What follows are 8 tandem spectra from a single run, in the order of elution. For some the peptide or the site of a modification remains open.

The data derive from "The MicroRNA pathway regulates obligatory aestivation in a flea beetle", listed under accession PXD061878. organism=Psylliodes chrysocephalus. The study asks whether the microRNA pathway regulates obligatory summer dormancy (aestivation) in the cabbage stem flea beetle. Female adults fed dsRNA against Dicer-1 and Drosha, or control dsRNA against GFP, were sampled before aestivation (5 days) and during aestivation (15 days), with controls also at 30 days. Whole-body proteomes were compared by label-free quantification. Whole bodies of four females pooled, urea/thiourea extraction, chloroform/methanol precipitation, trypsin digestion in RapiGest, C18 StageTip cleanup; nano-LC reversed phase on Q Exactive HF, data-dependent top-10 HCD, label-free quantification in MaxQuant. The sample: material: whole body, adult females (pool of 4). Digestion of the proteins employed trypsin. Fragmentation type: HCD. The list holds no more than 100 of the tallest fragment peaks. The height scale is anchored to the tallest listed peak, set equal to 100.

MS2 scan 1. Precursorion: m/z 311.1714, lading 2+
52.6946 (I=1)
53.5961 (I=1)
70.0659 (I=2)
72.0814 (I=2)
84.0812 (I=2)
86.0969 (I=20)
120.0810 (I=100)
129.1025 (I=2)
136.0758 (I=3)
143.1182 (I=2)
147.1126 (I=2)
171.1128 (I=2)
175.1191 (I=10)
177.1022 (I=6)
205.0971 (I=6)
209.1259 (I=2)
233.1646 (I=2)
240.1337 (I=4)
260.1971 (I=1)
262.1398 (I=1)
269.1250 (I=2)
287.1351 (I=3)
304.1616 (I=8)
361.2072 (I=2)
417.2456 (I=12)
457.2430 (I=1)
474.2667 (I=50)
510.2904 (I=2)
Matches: unidentified

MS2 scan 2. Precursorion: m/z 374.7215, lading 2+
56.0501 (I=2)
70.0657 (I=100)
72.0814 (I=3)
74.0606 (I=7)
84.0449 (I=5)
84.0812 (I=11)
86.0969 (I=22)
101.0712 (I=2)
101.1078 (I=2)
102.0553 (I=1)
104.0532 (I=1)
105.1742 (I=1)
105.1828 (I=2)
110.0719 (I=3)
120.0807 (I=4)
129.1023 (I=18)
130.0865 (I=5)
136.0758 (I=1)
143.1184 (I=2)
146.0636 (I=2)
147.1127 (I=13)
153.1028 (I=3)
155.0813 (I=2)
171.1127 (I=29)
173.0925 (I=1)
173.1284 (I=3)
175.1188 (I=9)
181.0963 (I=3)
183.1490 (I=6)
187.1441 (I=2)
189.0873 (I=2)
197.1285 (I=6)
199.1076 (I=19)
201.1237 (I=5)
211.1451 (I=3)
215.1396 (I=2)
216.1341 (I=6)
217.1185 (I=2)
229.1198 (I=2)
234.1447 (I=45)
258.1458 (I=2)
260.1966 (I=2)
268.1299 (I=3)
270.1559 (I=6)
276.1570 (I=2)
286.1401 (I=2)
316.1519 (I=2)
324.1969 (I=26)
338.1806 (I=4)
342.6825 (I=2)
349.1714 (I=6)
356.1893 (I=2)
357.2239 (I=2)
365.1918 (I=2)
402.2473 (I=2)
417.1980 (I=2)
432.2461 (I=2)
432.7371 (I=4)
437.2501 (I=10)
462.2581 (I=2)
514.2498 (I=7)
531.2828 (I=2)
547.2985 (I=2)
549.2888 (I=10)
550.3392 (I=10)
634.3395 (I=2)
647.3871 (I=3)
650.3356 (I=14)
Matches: no peptide assigned

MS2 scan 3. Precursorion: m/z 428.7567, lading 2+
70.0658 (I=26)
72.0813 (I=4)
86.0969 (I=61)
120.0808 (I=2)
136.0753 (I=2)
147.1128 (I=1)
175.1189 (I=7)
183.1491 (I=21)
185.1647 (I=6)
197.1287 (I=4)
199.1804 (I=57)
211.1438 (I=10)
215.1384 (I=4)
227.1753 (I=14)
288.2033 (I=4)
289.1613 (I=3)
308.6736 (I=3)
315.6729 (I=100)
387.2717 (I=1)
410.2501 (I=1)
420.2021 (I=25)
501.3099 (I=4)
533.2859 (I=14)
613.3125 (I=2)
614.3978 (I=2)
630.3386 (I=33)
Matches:
1) LLPLMNR [0.90]
Molecular formula: C38H69N11O9S | Precursor error: -1.4 ppm | Cleavages seen: 5 of 6
Ion assignments:
| m/z | ion |
|---|---|
| 70.07 | imm. P |
| 86.10 | imm. L/I |
| 175.12 | y1 |
| 183.15 | internal LP-CO |
| 199.18 | a2 |
| 211.14 | internal LP |
| 227.18 | b2 |
| 289.16 | y2 |
| 315.67 | y5++ |
| 420.20 | y3 |
| 533.29 | y4 |
| 613.31 | y5-NH3 |
| 630.34 | y5 |

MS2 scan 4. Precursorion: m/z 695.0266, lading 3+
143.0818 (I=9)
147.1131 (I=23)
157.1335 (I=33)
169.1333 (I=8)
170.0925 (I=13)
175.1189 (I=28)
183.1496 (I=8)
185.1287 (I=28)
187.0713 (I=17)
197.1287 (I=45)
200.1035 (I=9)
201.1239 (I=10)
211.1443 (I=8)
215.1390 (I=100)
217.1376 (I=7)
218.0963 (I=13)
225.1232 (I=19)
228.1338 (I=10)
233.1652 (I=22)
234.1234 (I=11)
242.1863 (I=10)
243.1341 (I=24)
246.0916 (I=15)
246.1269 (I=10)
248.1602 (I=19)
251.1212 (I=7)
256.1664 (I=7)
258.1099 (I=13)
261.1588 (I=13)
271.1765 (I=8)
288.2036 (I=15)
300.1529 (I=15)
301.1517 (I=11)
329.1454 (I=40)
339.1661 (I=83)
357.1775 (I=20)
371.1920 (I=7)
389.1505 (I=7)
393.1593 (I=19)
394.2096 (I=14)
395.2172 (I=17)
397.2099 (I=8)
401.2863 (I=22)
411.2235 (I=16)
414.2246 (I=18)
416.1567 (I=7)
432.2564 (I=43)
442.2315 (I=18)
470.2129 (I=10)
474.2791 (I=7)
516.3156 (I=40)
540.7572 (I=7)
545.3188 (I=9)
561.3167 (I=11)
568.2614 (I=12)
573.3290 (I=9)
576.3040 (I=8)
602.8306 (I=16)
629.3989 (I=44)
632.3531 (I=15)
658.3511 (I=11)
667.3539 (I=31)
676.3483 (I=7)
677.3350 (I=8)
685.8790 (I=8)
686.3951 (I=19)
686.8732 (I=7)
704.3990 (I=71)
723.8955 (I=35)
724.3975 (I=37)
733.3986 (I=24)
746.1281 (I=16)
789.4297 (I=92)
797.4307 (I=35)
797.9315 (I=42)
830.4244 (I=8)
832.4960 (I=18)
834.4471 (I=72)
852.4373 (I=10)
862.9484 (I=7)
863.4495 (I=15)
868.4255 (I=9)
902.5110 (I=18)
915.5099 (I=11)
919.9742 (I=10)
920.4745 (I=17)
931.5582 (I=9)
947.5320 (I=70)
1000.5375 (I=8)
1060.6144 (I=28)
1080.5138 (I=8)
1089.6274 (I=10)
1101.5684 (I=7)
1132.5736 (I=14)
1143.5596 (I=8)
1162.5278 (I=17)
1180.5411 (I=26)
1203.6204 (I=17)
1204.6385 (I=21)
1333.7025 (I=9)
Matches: unknown
Several fragments fit a peptide of similar m/z: EINMFLEDGTVKPPVYTK (3+, m/z 694.36): y1 147.11, b2 243.13, y2 248.16, b3 357.18, y3 411.22, y6 704.40, y7 832.50, y8 931.56, y10 1089.63, y12 1333.70

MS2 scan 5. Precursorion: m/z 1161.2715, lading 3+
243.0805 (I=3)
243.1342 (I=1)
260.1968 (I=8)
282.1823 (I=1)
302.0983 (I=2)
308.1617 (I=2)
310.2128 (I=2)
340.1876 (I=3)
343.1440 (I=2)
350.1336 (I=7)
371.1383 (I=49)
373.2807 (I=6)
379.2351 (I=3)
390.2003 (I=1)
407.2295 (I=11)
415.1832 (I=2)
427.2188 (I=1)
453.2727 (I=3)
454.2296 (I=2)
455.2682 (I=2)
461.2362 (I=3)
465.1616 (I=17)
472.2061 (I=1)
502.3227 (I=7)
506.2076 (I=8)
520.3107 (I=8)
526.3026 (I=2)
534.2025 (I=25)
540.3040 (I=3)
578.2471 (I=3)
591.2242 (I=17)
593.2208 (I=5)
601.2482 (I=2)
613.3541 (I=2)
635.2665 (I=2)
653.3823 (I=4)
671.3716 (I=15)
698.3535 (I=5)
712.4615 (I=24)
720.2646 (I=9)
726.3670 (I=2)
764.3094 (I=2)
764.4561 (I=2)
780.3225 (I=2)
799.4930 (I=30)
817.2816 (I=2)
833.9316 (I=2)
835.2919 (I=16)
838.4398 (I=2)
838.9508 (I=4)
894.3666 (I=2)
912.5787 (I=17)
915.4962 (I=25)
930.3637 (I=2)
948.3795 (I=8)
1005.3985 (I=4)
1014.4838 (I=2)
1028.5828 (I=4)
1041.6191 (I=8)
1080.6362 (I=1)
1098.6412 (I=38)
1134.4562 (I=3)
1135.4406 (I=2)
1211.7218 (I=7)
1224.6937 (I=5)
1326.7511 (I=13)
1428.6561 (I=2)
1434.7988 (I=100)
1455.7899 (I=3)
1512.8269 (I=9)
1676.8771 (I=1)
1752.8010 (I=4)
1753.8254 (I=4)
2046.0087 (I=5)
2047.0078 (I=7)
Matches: no peptide assigned

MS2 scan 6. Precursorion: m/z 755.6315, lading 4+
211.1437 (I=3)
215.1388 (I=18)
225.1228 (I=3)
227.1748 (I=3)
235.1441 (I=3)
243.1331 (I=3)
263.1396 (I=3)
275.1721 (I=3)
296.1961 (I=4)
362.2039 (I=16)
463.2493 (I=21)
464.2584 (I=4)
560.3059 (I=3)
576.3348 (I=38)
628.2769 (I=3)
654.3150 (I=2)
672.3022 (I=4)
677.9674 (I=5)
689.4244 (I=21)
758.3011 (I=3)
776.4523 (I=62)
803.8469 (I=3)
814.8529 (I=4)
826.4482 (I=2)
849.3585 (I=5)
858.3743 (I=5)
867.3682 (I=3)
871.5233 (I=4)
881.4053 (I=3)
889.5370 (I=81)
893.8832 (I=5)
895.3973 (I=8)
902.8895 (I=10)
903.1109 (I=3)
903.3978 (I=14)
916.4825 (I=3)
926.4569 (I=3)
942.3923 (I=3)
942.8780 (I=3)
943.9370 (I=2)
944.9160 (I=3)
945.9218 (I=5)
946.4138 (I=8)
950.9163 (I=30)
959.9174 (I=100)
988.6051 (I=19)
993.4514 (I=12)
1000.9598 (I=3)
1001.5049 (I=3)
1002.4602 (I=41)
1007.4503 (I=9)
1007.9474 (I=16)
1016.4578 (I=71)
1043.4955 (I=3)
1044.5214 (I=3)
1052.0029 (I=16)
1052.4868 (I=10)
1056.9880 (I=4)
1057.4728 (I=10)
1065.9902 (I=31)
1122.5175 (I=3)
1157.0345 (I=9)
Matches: unassigned

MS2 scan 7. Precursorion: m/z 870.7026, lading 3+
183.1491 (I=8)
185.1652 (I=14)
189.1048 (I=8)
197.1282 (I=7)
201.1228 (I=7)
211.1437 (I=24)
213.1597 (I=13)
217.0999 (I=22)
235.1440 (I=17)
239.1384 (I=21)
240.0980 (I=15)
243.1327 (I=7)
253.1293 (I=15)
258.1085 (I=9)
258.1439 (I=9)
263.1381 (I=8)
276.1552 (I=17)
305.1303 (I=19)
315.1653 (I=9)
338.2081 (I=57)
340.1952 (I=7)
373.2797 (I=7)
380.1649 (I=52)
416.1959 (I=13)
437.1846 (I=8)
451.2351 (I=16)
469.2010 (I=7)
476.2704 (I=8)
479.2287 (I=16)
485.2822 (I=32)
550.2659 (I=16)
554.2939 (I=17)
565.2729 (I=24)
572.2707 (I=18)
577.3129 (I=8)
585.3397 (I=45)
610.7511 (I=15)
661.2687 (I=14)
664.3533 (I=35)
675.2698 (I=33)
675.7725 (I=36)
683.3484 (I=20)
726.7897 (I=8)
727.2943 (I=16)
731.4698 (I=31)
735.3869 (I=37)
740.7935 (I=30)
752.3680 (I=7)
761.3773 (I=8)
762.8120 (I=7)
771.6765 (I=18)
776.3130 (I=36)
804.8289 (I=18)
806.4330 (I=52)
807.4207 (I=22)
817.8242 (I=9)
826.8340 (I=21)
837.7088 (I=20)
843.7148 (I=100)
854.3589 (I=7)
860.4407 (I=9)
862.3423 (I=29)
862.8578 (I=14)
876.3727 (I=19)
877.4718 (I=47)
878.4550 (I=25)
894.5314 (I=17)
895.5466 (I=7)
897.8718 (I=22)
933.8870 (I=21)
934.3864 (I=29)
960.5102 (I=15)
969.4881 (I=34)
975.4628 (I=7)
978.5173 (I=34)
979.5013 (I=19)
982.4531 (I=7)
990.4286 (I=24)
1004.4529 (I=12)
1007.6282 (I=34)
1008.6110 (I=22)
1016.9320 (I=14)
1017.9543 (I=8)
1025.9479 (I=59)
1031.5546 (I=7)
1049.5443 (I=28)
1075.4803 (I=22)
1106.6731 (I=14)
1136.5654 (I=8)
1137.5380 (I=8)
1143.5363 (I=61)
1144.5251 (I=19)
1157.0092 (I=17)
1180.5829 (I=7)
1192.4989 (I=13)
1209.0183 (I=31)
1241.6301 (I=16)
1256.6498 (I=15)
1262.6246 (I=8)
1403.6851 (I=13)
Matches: none found

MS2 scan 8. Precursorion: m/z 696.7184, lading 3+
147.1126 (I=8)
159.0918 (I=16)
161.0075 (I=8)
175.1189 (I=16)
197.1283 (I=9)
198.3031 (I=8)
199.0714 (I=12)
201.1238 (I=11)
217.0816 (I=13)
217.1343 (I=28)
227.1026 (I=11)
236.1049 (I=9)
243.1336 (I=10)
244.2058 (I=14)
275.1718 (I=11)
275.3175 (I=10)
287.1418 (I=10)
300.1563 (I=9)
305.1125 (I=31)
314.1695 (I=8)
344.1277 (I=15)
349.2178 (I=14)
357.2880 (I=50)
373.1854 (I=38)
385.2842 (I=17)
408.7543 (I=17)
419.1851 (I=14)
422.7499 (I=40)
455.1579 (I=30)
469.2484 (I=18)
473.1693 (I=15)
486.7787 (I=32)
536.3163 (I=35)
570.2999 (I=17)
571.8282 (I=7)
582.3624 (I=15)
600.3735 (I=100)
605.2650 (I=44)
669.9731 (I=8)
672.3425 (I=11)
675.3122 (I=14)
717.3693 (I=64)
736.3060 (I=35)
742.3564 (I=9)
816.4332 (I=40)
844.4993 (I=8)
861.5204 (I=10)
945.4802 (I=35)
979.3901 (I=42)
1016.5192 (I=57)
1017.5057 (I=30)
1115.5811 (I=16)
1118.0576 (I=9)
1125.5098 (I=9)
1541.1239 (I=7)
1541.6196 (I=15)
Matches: unassigned